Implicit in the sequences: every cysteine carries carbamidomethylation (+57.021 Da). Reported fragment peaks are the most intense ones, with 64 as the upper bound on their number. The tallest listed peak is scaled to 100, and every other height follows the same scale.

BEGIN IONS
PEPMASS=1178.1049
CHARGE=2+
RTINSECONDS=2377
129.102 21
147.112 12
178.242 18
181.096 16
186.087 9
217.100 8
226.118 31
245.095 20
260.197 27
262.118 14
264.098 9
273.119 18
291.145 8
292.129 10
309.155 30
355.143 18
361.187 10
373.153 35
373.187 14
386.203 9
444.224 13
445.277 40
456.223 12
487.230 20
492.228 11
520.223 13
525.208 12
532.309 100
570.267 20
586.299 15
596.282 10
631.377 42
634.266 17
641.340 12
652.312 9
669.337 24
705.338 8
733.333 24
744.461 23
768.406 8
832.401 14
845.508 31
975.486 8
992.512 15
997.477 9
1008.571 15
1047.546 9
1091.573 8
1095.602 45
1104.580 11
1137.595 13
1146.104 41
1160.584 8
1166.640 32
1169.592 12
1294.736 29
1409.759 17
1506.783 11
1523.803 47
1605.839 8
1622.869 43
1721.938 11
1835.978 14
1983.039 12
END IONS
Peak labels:
ion	m/z
y1	147.112
y2	260.197
y4	445.277
y5	532.309
y6	631.377
y7	744.461
y8	845.508
y9	1008.571
y10	1095.602
y11	1166.640
y12	1294.736
y13	1409.759
y14	1523.803
y15	1622.869
y16	1721.938
y17	1835.978
y18	1983.039
y20²⁺	1104.580
b2	245.095
b3	373.153
b4	520.223
b5	634.266
b6	733.333
b7	832.401
y1-H2O	129.102
y14-NH3	1506.783
y15-NH3	1605.839
y19-NH3²⁺	1047.546
b2-CH4SO	181.096
b3-CH4SO	309.155
b3-H2O	355.143
b4-CH4SO	456.223
b5-CH4SO	570.267
b6-CH4SO	669.337
b7-CH4SO	768.406
b9-CH4SO	997.477
a2	217.100
a4	492.228
a6	705.338
p-CH4SO²⁺	1146.104
p-NH3²⁺	1169.592
internal GQ	186.087
internal PQ	226.118
internal FN	262.118
internal SGQ	273.119
internal FNV	361.187
internal PQF	373.187
internal SGQL	386.203
internal PQFN	487.230
internal PQFNV	586.299
Shortlist: {"M[Oxidation]PQFNVVNDKASYTLVSGQLK": "99%"}
Modified residues: oxidation on M1; Molecular formula: C104H167N27O33S; Calculated mass: 2354.1940 Da; Error: +0.5 ppm; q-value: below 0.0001

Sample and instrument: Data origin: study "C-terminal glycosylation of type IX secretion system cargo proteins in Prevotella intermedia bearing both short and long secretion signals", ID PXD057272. Sample species: Prevotella intermedia ATCC 25611 = DSM 20706. Recorded for this sample: strain: ATCC 25611; medium: brain-heart infusion and tryptic soy broth with hemin, vitamin K and cysteine; time: 24 h growth. The proteins had been digested by trypsin. For these measurements the instrument was Orbitrap Fusion Lumos.